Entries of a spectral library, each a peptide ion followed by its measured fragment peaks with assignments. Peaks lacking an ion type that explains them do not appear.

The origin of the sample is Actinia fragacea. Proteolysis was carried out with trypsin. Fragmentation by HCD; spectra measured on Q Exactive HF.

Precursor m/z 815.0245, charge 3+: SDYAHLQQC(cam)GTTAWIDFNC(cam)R
101.071 17 imm(Q)
110.072 11 imm(H)
120.081 33 imm(F)
133.043 18 imm(C(cam))
136.076 45 imm(Y)
159.092 62 imm(W)
175.119 19 y1
242.150 14 int LQ
258.124 9 int AW
366.129 8 b3
449.193 13 y3
574.223 12 b5
596.261 52 y4
672.782 14 b12-H2O^2
687.305 17 b6
711.288 100 y5
824.370 84 y6
943.424 21 b8
1010.450 73 y7
1081.487 29 y8
1103.444 8 b9
1160.479 9 b10
1182.526 14 y9
1415.587 10 b13-H2O
1433.606 14 b13
ID confidence: 99%

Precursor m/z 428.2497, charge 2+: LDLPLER
102.055 3 imm(E)
175.118 21 y1
183.148 6 int LP-CO
201.122 62 a2
211.143 5 int LP
215.138 2 int LE-CO
229.117 32 b2
243.132 3 int LE
257.651 18 y4^2
287.133 3 y2-NH3
304.160 4 y2
314.193 2 y5^2
340.184 4 int PLE
417.243 12 y3
497.268 8 y4-NH3
514.295 100 y4
610.351 3 y5-NH3
627.377 37 y5
724.394 4 y6-H2O
742.405 28 y6
ID confidence: 99%